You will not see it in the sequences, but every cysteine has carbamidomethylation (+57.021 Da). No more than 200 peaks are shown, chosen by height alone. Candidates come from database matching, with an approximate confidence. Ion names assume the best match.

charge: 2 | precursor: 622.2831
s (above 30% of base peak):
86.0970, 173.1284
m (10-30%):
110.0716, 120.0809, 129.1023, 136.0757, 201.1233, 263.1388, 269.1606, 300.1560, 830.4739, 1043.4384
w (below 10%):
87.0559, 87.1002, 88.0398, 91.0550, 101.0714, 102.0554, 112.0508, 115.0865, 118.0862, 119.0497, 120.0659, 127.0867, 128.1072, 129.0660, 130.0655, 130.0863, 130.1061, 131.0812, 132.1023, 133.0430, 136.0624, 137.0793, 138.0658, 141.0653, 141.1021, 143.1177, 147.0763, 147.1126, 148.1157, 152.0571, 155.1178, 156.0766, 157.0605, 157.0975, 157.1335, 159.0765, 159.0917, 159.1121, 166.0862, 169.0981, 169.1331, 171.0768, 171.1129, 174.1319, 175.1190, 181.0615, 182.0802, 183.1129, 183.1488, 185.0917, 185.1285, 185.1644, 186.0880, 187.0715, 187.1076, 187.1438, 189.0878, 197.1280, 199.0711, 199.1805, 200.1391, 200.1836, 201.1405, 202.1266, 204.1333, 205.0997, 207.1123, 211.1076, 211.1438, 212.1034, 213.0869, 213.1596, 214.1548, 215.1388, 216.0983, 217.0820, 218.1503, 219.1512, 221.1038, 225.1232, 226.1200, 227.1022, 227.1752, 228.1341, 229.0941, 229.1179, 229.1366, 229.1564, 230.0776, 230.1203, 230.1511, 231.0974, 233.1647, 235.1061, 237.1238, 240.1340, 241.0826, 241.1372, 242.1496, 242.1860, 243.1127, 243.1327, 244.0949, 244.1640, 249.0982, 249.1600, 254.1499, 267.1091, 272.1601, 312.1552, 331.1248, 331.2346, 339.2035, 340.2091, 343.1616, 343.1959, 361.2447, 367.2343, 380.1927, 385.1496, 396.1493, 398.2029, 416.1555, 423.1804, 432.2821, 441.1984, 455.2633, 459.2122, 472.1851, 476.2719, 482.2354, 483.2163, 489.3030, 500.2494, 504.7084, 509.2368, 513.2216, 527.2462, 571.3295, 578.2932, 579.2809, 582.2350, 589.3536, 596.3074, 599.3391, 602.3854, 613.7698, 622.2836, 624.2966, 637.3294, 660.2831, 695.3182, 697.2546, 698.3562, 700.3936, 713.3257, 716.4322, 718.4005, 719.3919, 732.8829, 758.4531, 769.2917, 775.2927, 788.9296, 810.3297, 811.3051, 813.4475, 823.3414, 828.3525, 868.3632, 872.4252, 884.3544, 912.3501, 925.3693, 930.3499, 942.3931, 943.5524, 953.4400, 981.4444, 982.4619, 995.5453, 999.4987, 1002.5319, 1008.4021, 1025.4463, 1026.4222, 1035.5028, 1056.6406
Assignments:
132.1023 y(1)
269.1606 y(2)
398.2029 y(3)
527.2462 y(4)
713.3257 y(5)
828.3525 y(6)
942.3931 y(7)
1043.4384 y(8)
201.1233 b(2)
380.1927 y(3)-H2O
509.2368 y(4)-H2O
695.3182 y(5)-H2O
925.3693 y(7)-NH3
1026.4222 y(8)-NH3
183.1129 b(2)-H2O
173.1284 a(2)
613.7698 precursor-NH3²⁺
622.2836 precursor²⁺
187.1438 internal LT-CO
197.1280 internal LT-H2O
215.1388 internal LT
216.0983 internal TN
230.0776 internal ND
249.0982 internal EH-H2O
267.1091 internal EH
331.1248 internal TND
396.1493 internal EEH
416.1555 internal NDW
86.0970 L/I immonium
87.0559 N immonium
88.0398 D immonium
102.0554 E immonium
110.0716 H immonium
159.0917 W immonium
87.1002 L/I immonium 13C
174.1319 a(2) 13C
202.1266 b(2) 13C
Top candidate: SLTNDWEEHL (99%)
PTMs: none; Molecular formula: C54H78N14O20; Precursor mass error: -0.0 ppm; Bonds covered: 8 of 9

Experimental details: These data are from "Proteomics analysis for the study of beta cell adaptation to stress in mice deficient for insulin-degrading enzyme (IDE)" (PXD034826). The sample was prepared from Mus musculus. Sample conditions: strain: NOD; material: pancreatic islets. Protease for the digest: trypsin. For these measurements the instrument was timsTOF. Where isotope peaks gave a fragment's charge, it was converted to its singly charged m/z.